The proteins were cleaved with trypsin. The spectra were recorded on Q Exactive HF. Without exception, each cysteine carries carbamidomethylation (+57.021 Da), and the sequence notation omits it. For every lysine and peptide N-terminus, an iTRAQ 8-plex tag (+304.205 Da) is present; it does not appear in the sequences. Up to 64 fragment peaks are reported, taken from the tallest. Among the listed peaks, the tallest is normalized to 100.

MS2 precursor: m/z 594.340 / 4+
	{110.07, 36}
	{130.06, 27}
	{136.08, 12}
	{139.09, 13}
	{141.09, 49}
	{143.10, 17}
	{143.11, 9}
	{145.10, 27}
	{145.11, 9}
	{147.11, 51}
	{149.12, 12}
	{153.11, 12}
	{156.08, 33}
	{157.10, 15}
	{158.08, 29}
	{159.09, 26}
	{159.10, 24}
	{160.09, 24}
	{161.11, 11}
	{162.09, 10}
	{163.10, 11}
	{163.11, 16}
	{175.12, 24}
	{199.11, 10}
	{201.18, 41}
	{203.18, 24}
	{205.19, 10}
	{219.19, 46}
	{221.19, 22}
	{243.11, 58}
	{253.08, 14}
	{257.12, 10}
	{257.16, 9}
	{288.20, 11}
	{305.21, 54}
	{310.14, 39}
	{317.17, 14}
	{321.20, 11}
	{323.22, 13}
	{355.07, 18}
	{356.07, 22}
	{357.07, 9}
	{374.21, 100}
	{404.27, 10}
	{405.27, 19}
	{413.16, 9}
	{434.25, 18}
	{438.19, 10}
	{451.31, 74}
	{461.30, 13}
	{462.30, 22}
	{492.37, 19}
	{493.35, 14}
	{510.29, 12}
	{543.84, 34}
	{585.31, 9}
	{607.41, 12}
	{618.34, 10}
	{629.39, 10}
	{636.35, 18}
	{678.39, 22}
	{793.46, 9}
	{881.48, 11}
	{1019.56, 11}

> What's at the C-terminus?
Lysine (K)

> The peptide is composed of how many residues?
13 residues.

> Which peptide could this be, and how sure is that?
ETTWTKPEGEGVK (99%)

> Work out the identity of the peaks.
159.09: imm(W)
434.25: b1
451.31: y1
510.29: y7^2+
607.41: y3
618.34: b3-H2O
636.35: b3
678.39: b6^2+
793.46: y5
1019.56: y7

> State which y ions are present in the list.
y1, y3, y5 and y7.

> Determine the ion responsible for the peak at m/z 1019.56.
It is y7 at m/z 1019.56: the last 7 residues (PEGEGVK), charge 1+.

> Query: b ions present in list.
b1, b3 and b6.

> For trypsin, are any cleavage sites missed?
No site was missed.